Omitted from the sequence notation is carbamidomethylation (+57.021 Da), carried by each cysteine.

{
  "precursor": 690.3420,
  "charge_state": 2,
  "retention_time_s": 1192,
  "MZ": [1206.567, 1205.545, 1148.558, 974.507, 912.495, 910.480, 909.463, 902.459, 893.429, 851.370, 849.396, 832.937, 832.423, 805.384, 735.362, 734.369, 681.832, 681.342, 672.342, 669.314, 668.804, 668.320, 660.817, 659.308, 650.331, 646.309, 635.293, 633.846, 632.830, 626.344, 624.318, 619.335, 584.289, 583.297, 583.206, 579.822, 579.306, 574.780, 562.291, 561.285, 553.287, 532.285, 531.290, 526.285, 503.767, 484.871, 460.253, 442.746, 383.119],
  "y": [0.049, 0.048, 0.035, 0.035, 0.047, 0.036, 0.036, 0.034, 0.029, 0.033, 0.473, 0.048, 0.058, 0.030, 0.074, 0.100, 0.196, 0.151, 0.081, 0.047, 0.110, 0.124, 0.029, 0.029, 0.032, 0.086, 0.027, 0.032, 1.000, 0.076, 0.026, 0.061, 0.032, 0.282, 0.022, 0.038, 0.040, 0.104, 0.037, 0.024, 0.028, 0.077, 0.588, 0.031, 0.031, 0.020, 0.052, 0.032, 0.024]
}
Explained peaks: no ion series assigned
Sequence: not identified
Neutral mass: 1378.669 Da

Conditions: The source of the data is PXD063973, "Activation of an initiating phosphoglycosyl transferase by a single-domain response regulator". Species sampled: Myxococcus xanthus DK 1622. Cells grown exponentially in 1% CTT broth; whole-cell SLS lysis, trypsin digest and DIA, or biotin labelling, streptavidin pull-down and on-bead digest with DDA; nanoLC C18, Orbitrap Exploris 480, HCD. Sample details: strain: DK1622 background; material: cells. Proteolysis was carried out with trypsin. How were the spectra acquired? On Orbitrap Exploris 480, using HCD.